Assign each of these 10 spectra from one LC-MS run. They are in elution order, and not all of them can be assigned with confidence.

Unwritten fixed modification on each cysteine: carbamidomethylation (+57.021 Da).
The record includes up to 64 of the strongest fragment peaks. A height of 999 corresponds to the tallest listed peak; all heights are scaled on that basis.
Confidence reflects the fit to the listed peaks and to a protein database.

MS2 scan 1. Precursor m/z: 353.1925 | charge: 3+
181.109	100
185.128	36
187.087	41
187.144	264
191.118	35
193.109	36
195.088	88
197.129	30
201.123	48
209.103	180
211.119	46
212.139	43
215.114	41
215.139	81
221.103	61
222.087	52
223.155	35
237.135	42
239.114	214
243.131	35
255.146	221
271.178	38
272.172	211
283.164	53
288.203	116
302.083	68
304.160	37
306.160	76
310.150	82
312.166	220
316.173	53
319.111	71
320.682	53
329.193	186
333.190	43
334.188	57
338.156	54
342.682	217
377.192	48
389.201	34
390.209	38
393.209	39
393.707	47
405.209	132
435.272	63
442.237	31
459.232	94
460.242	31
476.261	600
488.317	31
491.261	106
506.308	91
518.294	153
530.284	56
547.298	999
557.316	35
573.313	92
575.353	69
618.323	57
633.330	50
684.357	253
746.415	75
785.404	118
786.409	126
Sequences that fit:
- SALTHAFGPR as its M+1 isotope [0.99]
Intensity explained: 61% | Protein match: Uncharacterized protein (LMXM_31_0380, E9B2F9) | Organism: Leishmania mexicana | Order taken from the database: S1-L3, P9-R10
Annotated peaks: 181.109 int HA-CO | 185.128 int AL | 187.144 int LT-CO | 197.129 int LT-H2O | 209.103 int HA | 211.119 int TH-CO | 215.139 int LT | 221.103 int TH-H2O | 239.114 int TH | 255.146 y2-NH3 | 272.172 y2 | 310.150 int THA | 312.166 y3-NH3 | 329.193 y3 | 342.682 y6²⁺ | 393.209 y7²⁺ | 393.707 y7²⁺ iso1 | 459.232 y4-NH3 | 476.261 y4 | 547.298 y5 | 684.357 y6

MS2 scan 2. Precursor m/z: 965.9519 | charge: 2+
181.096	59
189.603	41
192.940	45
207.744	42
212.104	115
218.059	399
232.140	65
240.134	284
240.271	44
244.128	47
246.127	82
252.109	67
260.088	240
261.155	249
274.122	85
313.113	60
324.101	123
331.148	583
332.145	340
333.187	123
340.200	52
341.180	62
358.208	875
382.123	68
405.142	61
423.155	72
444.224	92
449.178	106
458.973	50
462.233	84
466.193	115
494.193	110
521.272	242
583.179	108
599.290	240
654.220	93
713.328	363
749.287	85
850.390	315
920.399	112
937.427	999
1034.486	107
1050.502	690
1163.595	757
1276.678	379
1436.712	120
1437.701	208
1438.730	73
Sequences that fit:
- ASGDYCIIISHNHETGR as its M+1 isotope [0.99]
Intensity explained: 56% | Protein match: Putative 60S ribosomal protein L2 (LMXM_31_3900, E9B3G8) | Organism: Leishmania mexicana | Order taken from the database: A1-Y5, G16-R17
Annotated peaks: 232.140 y2 | 246.127 int CI-CO | 252.109 int HN | 260.088 int SGD | 274.122 int CI | 313.113 b4-H2O | 324.101 int YC | 333.187 y3 | 423.155 int SGDY | 444.224 y4-H2O | 462.233 y4 | 466.193 a5 | 494.193 b5 | 599.290 y5 | 654.220 b6 | 713.328 y6 | 749.287 b7-H2O | 850.390 y7 | 920.399 y8-NH3 | 937.427 y8 | 1050.502 y9 | 1163.595 y10 | 1276.678 y11 | 1436.712 y12

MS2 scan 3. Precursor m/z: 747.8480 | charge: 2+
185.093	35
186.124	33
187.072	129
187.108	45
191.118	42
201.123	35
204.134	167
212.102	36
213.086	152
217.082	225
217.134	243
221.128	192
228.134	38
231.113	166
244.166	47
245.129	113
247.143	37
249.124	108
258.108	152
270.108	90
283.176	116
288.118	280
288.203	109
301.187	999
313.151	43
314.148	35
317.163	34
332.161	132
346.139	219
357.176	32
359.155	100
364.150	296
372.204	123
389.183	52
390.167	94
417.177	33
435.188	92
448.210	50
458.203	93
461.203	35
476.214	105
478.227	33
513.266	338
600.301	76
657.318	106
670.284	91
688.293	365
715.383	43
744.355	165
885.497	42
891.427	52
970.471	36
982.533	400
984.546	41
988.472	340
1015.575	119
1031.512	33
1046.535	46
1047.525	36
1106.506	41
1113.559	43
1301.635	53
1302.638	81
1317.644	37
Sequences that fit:
- FTDAAPFSGSPDPGK as its M+1 isotope [0.99]
Intensity explained: 70% | Protein match: Sperm-tail PG-rich repeat (LMXM_34_3925, E9B6S0) | Organism: Leishmania mexicana | Order taken from the database: F1-T2, P11-D12, G14-K15
Annotated peaks: 185.093 int SP | 186.124 y2-H2O | 187.072 int DA | 187.108 y2-NH3 | 204.134 y2 | 213.086 int PD | 217.082 int TD | 217.134 int PF-CO | 221.128 a2 | 231.113 b2-H2O | 245.129 int PF | 249.124 b2 | 258.108 int DAA | 270.108 int DPG | 283.176 y3-H2O | 288.118 int TDA | 301.187 y3 | 314.148 int PFS-H2O | 332.161 int PFS | 346.139 b3-H2O | 359.155 int TDAA | 364.150 b3 | 389.183 int PFSG | 417.177 b4-H2O | 435.188 b4 | 476.214 int PFSGS | 513.266 y5 | 600.301 y6 | 657.318 y7 | 744.355 y8 | 891.427 y9 | 970.471 y10-H2O | 988.472 y10

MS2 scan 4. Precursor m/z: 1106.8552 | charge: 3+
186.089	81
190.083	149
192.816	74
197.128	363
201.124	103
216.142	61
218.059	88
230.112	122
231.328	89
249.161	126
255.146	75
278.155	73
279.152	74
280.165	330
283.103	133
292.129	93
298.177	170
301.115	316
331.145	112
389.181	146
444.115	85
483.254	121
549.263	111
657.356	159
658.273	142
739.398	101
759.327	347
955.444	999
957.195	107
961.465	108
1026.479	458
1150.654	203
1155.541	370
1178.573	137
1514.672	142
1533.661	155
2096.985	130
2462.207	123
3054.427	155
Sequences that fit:
- DGQPVTQGYVSVASGDLEGTTVEAPVTHDSDGK as its M+2 isotope [0.60]
Annotated peaks: 280.165 int PVT-H2O | 283.103 b3-H2O | 298.177 int PVT | 301.115 b3 | 483.254 int PVTQG | 658.273 y6 | 759.327 y7 | 955.444 y9 | 1026.479 y10 | 1155.541 y11

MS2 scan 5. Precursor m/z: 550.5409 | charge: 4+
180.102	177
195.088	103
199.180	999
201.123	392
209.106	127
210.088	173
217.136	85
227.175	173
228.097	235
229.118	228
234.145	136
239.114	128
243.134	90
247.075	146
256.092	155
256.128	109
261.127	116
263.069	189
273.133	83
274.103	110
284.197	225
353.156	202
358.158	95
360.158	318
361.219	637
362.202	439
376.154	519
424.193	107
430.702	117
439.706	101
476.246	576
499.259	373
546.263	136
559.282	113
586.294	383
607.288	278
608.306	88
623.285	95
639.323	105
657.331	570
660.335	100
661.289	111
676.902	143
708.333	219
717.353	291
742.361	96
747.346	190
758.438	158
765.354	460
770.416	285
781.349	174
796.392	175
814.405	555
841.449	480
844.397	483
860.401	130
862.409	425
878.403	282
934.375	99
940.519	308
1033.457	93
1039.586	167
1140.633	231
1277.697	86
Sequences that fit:
- LLN(+0.98)GTSTYAHTVVAIASHGASK [0.90]
Precursor error: +0.6 ppm | Intensity explained: 36% | Protein match: DM10 domain-containing protein (LMXM_27_0870, E9AYY9) | Organism: Leishmania mexicana | Order taken from the database: N3-A9, G19-A20, S21-K22
Annotated peaks: 199.180 a2 | 227.175 b2 | 234.145 y2 | 256.092 int N(+0.98)GT-H2O | 274.103 int N(+0.98)GT | 284.197 int VAI | 353.156 int ASHG | 362.202 y4 | 499.259 y5 | 586.294 y6 | 639.323 y7-H2O | 657.331 y7 | 770.416 y8 | 841.449 y9 | 940.519 y10 | 1039.586 y11 | 1140.633 y12 | 1277.697 y13

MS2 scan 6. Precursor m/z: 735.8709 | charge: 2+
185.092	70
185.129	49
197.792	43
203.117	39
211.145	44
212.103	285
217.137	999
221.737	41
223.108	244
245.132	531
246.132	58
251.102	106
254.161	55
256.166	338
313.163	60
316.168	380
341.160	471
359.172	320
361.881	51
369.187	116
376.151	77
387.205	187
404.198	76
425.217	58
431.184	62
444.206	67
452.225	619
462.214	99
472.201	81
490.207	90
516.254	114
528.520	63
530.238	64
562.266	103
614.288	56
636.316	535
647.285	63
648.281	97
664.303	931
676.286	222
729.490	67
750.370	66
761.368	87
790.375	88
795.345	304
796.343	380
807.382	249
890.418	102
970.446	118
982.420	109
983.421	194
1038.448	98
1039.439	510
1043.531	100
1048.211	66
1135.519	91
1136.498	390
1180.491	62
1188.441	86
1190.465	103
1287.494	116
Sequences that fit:
- MLAALYGNPNFMK as its M+1 isotope [0.99]
Intensity explained: 34% | Protein match: Glycosomal membrane like protein (LMXM_24_0150, E9AWK4) | Organism: Leishmania mexicana | Order taken from the database: M1-L2, P9-N10, F11-K13
Annotated peaks: 217.137 a2 | 245.132 b2 | 256.166 int LAA | 316.168 b3 | 359.172 int PNF | 387.205 b4 | 404.198 y7²⁺ | 425.217 y3 | 636.316 y5 | 750.370 y6 | 807.382 y7 | 970.446 y8

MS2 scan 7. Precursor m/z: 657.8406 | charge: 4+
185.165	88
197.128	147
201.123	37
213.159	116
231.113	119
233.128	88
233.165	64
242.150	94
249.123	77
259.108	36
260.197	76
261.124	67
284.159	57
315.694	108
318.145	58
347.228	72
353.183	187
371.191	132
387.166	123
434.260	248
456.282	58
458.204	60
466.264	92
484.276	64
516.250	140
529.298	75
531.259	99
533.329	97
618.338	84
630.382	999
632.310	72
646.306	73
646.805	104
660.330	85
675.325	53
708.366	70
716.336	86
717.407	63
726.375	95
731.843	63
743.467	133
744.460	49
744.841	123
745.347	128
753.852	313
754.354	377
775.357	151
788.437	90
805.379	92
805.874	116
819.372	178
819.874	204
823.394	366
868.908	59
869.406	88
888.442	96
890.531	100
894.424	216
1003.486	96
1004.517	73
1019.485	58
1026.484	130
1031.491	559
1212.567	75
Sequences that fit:
- SRLTSYN(+0.98)AHPYGTGMVFLPVSSLK as its M+2 isotope [0.90]
Intensity explained: 67% | Protein match: Uncharacterized protein (LMXM_31_0350, E9B2F6) | Organism: Leishmania mexicana | Order taken from the database: S1-Y6, P10-Y11, G12-G14, L23-K24
Annotated peaks: 197.128 int PV | 201.123 int SL | 233.128 int PY-CO | 260.197 y2 | 261.124 int PY | 284.159 int PVS | 315.694 y6²⁺ | 318.145 int PYG | 347.228 y3 | 371.191 int PVSS | 434.260 y4 | 484.276 int PVSSL | 516.250 b9²⁺ | 533.329 y5 | 630.382 y6 | 646.306 b11²⁺ | 646.805 b11²⁺ iso1 | 708.366 b6 | 716.336 b13-H2O²⁺ | 743.467 y7 | 744.841 b14-H2O²⁺ | 745.347 b14-H2O²⁺ iso1 | 753.852 b14²⁺ | 754.354 b14²⁺ iso1 | 805.379 b7-H2O | 819.372 b15²⁺ | 819.874 b15²⁺ iso1 | 823.394 b7 | 868.908 b16²⁺ | 869.406 b16²⁺ iso1 | 890.531 y8 | 894.424 b8 | 1031.491 b9

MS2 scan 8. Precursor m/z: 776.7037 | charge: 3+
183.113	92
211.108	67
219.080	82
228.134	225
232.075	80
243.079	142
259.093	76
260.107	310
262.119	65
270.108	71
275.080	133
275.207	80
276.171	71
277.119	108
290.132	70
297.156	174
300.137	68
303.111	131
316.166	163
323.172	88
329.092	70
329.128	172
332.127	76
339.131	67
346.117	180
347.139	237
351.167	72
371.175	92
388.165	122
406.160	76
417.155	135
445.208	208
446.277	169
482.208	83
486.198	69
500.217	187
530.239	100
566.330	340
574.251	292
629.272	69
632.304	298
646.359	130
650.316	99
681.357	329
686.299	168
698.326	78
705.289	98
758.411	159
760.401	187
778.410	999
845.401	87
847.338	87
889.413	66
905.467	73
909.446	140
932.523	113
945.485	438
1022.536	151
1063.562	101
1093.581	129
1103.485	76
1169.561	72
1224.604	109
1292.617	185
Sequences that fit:
- INCAAPAFEEMALMPN(+0.98)GSFKK as its M+1 isotope [0.80]
Annotated peaks: 211.108 b2-NH3 | 228.134 b2 | 270.108 int PN(+0.98)G | 275.207 y2 | 303.111 int CAA | 316.166 int PAF | 332.127 int EMA | 346.117 int NCA | 388.165 b3 | 406.160 int FEE | 417.155 int NCAA | 445.208 int PAFE | 530.239 b5 | 566.330 y5 | 574.251 int PAFEE | 632.304 int PN(+0.98)GSFK | 681.357 y6 | 698.326 b7 | 705.289 int PAFEEM | 760.401 y7-H2O | 778.410 y7 | 845.401 b8 | 909.446 y8 | 1022.536 y9 | 1093.581 y10 | 1103.485 b10 | 1224.604 y11

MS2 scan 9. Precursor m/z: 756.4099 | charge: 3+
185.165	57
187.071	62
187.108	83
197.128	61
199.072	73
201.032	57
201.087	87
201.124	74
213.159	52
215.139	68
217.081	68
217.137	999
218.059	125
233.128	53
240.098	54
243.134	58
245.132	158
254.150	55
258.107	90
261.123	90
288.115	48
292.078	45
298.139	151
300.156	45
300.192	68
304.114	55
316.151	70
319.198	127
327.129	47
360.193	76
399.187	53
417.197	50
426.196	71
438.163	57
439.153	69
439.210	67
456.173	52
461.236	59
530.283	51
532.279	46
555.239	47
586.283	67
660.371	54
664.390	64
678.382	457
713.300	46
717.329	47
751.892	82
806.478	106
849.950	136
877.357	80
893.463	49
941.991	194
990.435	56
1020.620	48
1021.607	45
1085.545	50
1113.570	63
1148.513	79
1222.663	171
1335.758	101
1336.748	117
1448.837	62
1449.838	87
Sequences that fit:
- MIEGAESVLLSDTLKPYVTAK as its M+2 isotope [0.90]
Intensity explained: 52% | Protein match: Uncharacterized protein (LMXM_09_1510, E9AN04) | Organism: Leishmania mexicana | Order taken from the database: M1-I2, E3-V8, S11-L14, P16-V18, T19-K21
Annotated peaks: 201.124 y2-NH3 | 217.137 a2 | 240.098 int EGA-H2O | 245.132 b2 | 258.107 int EGA | 298.139 int ESV-H2O | 300.156 int IEG | 300.192 int SVL | 304.114 int SDT | 316.151 int ESV | 319.198 y3 | 360.193 int PYV | 417.197 int LSDT | 461.236 int PYVT | 532.279 int PYVTA | 660.371 y6-H2O | 678.382 y6 | 806.478 y7 | 1222.663 y11 | 1335.758 y12 | 1448.837 y13 | 1449.838 y13 iso1

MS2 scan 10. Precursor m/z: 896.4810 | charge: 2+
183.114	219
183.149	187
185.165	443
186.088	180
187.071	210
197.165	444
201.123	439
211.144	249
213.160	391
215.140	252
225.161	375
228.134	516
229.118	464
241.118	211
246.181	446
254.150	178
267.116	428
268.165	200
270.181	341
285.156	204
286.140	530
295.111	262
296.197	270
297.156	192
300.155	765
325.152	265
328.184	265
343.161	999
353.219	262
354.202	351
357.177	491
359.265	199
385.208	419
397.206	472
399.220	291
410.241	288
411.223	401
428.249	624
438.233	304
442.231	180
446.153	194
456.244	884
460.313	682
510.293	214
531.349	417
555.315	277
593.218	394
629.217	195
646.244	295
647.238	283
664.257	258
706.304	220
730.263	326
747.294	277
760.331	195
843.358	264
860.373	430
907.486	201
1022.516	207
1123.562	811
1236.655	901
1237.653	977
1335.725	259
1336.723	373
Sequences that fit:
- GVADLVITDDNFATIVK as its M+1 isotope [0.99]
Intensity explained: 47% | Protein match: Calcium motive p-type ATPase (LMXM_34_2080, E9B686) | Organism: Leishmania mexicana | Order taken from the database: G1-A3, D10-F12, V16-K17
Annotated peaks: 228.134 b3 | 246.181 y2 | 286.140 int VAD | 300.155 int ADL | 325.152 b4-H2O | 328.184 int DLV | 343.161 b4 | 359.265 y3 | 428.249 a5 | 438.233 b5-H2O | 446.153 int TDDN | 456.244 b5 | 460.313 y4 | 531.349 y5 | 555.315 b6 | 907.486 y8 | 1022.516 y9 | 1123.562 y10 | 1236.655 y11 | 1237.653 y11 iso1 | 1335.725 y12 | 1336.723 y12 iso1

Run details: Origin (species): Leishmania mexicana MHOM/GT/2001/U1103. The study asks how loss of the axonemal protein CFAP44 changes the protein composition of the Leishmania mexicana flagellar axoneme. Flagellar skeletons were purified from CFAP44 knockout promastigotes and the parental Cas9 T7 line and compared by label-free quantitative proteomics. The sample: strain: MHOM/GT/2001/U1103 Cas9 T7; material: flagellar skeletons (axonemes) of promastigotes; genotype: parental (Cas9 T7); extract: detergent- and salt-insoluble flagellar skeleton fraction. Enzymatic digestion was performed using trypsin. Setup: Q Exactive, HCD.